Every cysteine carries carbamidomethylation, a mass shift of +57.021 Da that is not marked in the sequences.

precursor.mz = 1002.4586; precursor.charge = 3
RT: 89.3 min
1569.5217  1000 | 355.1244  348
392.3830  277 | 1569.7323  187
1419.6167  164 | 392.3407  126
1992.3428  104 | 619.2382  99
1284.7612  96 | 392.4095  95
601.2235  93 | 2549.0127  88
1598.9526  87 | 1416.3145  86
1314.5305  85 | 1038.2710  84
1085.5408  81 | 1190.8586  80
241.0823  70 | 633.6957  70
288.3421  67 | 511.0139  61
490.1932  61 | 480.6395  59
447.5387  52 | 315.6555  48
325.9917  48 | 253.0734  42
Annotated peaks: 241.08: b2, 355.12: b3, 601.22: b5-H2O, 619.24: b5, 1419.62: y12, 1569.73: b14-NH3
Possible sequences:
- [Gln->pyro-Glu]-QENYTLEEAVELAIGCLSHTHSMDFK, 60%
Precursor neutral mass: 3004.354 Da

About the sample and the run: Sample organism: Schistosoma mansoni. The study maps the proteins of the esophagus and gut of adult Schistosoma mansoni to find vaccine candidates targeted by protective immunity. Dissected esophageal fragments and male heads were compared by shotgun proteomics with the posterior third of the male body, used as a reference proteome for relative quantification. Cleavage enzyme: trypsin.